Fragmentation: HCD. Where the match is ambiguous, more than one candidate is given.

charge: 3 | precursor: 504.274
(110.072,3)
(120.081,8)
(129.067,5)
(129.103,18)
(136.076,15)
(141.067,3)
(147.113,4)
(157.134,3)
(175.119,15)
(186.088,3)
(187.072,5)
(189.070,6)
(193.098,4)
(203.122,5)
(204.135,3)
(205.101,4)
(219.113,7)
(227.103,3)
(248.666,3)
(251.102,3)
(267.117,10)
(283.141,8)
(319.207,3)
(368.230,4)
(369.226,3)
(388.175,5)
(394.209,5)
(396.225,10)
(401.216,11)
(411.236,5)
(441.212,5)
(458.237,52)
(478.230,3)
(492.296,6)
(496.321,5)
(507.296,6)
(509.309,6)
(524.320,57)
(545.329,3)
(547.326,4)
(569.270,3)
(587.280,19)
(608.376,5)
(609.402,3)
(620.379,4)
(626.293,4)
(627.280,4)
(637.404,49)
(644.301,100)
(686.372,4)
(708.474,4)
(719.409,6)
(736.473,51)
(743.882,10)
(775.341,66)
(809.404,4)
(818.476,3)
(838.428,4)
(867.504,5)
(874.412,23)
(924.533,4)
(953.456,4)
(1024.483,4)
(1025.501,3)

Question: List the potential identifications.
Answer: KPANILVMGEGPER
Match confidence: 0.99

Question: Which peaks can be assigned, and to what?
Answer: {"175.119": "y1", "401.216": "y3", "458.237": "y4", "587.280": "y5", "644.301": "y6", "775.341": "y7", "388.175": "y7^2", "874.412": "y8", "411.236": "b4", "524.320": "b5", "637.404": "b6", "319.207": "b6^2", "736.473": "b7", "924.533": "b9", "441.212": "y4-17", "569.270": "y5-18", "626.293": "y6-18", "627.280": "y6-17", "394.209": "b4-17", "507.296": "b5-17", "620.379": "b6-17", "708.474": "a7", "186.088": "int. AN", "187.072": "int. GE", "189.070": "int. MG", "227.103": "int. PE", "283.141": "int. PAN", "396.225": "int. PANI", "509.309": "int. PANIL", "608.376": "int. PANILV"}